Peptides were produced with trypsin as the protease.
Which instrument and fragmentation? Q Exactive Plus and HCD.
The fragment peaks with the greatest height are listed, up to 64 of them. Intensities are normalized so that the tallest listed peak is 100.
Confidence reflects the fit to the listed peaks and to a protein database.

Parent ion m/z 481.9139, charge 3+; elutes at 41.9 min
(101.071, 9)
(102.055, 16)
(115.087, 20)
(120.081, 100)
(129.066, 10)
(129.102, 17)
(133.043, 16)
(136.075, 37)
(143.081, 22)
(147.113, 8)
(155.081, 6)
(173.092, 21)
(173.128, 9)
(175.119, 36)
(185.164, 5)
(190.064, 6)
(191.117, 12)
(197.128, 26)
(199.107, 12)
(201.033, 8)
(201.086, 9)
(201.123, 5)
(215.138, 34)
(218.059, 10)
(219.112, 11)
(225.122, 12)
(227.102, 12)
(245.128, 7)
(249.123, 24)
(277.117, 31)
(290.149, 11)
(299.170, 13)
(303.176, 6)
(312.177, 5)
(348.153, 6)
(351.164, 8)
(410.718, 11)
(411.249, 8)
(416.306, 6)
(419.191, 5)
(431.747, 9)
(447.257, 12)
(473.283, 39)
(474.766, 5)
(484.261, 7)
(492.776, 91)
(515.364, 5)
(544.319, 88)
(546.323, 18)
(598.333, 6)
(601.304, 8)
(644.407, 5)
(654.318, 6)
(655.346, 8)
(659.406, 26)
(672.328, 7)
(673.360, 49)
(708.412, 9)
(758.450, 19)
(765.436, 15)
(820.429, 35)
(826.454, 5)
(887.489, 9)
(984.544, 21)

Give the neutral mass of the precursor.
Computed: 1442.720 Da. Method: (m/z − 1.00728) × 3.

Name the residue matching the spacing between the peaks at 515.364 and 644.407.
The residue mass of glutamate (E) is 129.043, which matches the gap of 129.043.

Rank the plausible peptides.
EIGC(cam)PENEVIKR
Estimated probability: 0.99

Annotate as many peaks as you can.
{"y1 +R": 175.119, "y4 +VIK": 515.364, "y5 +E": 644.407, "y6 +N": 758.450, "y7 +E": 887.489, "y8 +P": 984.544, "y8(2+)": 492.776, "y10(2+) +GC(cam)": 601.304, "y8-NH3(2+)": 484.261, "b2-H2O": 225.122, "a1": 102.055, "a2": 215.138, "immonium C(cam)": 133.043}
Likely interfering peptide: AAFEAGLQR/2 at m/z 481.76, with b2 143.081, b3 290.149, y2 303.176, b4 419.191, y4 473.283, y5 544.319, y6 673.360, y7 820.429